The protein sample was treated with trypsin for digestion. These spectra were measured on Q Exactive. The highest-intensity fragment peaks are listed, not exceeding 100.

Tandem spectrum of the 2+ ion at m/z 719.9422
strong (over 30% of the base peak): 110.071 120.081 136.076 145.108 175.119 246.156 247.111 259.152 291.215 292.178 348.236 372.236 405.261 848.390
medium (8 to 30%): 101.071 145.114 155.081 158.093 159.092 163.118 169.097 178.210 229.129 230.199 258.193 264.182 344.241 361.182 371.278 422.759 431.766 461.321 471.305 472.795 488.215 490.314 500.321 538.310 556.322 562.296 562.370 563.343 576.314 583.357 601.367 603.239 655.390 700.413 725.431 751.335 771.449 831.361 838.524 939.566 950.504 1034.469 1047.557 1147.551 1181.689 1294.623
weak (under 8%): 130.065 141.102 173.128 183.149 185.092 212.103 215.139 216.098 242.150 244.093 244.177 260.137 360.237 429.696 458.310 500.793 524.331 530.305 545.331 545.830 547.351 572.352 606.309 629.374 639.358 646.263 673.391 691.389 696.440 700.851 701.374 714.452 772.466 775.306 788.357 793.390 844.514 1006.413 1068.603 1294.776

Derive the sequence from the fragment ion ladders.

The uncharged mass of the precursor at m/z 719.9422 (2+) is 1437.870 Da.

y series, read from the C-terminus, beginning at water plus a proton (19.018):
y1 291.215: +272.197 = K(+144.10)
y2 348.236: +57.021 = G
y3 461.321: +113.085 = L/I
y4 562.370: +101.049 = T
y5 725.431: +163.061 = Y
y6 838.524: +113.093 = L/I
y7 939.566: +101.042 = T
y8 1068.603: +129.037 = E
y9 1181.689: +113.086 = L/I
Last y ion to MH+: 257.19 = L/I with the terminal +144.10

b ladder from the N-terminus, baseline proton = 1.007:
b1 258.193: +257.186 = L/I with the terminal +144.10
b2 371.278: +113.085 = L/I
b3 500.321: +129.043 = E
b4 601.367: +101.046 = T
b5 714.452: +113.085 = L/I

[+144.1021]-ILETLYTLGK[+144.1021] matches; calculated mass 1437.869 Da. The ladders do not distinguish L from I.

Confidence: confident
Fragment matches: 136.08 is imm Y | 145.11 is tag ion | 230.20 is a1 | 258.19 is b1 | 291.22 is y1 | 348.24 is y2 | 371.28 is b2 | 461.32 is y3 | 500.32 is b3 | 562.37 is y4 | 583.36 is b4-H2O | 601.37 is b4 | 696.44 is b5-H2O | 714.45 is b5 | 725.43 is y5 | 838.52 is y6 | 939.57 is y7 | 1068.60 is y8 | 1181.69 is y9